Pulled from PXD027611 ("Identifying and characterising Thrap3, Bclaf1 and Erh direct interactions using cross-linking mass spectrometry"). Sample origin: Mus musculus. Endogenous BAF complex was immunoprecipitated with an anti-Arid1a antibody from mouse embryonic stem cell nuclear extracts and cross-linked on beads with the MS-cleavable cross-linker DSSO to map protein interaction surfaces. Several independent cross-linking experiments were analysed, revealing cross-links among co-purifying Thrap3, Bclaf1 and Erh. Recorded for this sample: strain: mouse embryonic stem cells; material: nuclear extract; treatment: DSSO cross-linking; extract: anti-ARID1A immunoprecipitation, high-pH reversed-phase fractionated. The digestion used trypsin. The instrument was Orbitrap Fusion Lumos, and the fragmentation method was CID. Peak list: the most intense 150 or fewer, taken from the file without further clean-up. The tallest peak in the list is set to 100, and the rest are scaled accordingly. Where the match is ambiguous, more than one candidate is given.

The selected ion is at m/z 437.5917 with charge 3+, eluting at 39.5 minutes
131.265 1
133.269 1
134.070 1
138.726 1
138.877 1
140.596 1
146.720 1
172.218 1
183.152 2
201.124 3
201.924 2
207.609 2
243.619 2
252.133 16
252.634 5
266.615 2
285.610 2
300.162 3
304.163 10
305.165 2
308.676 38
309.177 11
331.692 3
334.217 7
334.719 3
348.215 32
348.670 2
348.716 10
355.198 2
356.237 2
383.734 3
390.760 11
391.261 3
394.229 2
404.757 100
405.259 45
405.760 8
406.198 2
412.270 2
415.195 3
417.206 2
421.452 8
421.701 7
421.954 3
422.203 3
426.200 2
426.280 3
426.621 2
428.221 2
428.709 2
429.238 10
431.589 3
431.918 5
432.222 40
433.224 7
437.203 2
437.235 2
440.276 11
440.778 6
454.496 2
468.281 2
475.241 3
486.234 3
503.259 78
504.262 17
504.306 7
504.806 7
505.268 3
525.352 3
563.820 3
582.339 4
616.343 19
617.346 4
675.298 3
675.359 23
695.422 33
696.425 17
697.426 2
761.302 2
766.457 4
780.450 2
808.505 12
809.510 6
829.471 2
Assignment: LARPSGLLAQER - almost certain, 99%
Molecular formula: C56H99N19O17; Theoretical neutral mass: 1309.7466 Da; Share of listed intensity explained: 79%; Bond coverage: 6 of 11; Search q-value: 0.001; From protein: Thyroid hormone receptor-associated protein 3 (Thrap3, Q569Z6); Position in protein: 577-588; Neutral mass: 1309.753 Da; Peptide ends: one end was not made by the enzyme; Residues the ladder does not order: L1-A2, R3-G6, E11-R12
Fragment annotation:
y2	304.16
y3	432.22
y4	503.26
y4^2+	252.13
y5	616.34
y5^2+	308.68
y10^2+	563.82
b6	582.34
b7	695.42
b7^2+	348.22
b8	808.51
b8^2+	404.76
b9^2+	440.28
b10^2+	504.31
y3-NH3	415.20
y3-H2O^2+	207.61
y4-NH3	486.23
y4-NH3^2+	243.62
y5-NH3^2+	300.16
precursor-H2O^3+	431.59
precursor-NH3^3+	431.92
int PSGL	355.20
int PSGLL	468.28
y4^2+ M+1	252.63
y2 M+1	305.17
y5^2+ M+1	309.18
b7^2+ M+1	348.72
b8^2+ M+1	405.26
b8^2+ M+2	405.76
y3 M+1	433.22
b9^2+ M+1	440.78
y4 M+1	504.26
b10^2+ M+1	504.81
y4 M+2	505.27
y5 M+1	617.35
b7 M+1	696.43
b7 M+2	697.43
b8 M+1	809.51